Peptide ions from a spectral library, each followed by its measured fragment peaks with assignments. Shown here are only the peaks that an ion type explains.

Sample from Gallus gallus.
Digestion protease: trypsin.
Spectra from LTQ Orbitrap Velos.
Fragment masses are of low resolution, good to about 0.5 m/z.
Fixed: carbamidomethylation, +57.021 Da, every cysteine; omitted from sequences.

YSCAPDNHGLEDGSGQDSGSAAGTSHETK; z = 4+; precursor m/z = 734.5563
(482.25 9) "b4";
(679.44 7) "y14-H2O++";
(759.50 17) "y7";
(789.18 10) "y17++";
(818.86 100) "y25+++";
(842.79 56) "y26+++";
(895.98 99) "y27+++";
(901.66 13) "y9";
(911.26 7) "y19++";
(1002.53 8) "b9"
Reliability: 0.99

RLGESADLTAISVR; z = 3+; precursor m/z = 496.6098
(274.11 58) "y2";
(361.32 67) "y3";
(421.78 41) "b8++";
(456.21 29) "b4";
(474.31 100) "y4";
(507.71 29) "b10++ or y10-H2O++";
(545.38 59) "y5";
(546.37 26) "y5 13C";
(564.61 58) "b11++";
(607.92 33) "b12++";
(614.33 17) "b6";
(646.38 24) "y6";
(666.39 87) "y13++";
(729.43 25) "b7"
Reliability: 0.99

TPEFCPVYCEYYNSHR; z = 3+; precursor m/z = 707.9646
(328.15 6) "b3";
(513.28 14) "y4";
(565.12 11) "y8++";
(635.34 10) "b5";
(637.26 5) "y9-H2O++";
(646.74 12) "y9++";
(674.68 100) "y15+++";
(676.29 25) "y5";
(677.47 13) "y5 13C";
(744.77 79) "y11++";
(831.44 16) "b7";
(832.41 6) "b7 13C";
(839.49 19) "y6";
(840.47 7) "y6 13C";
(951.50 7) "y7-NH3";
(962.79 39) "y14++";
(968.48 14) "y7";
(974.67 19) "b15++";
(1128.55 8) "y8"
Reliability: 0.99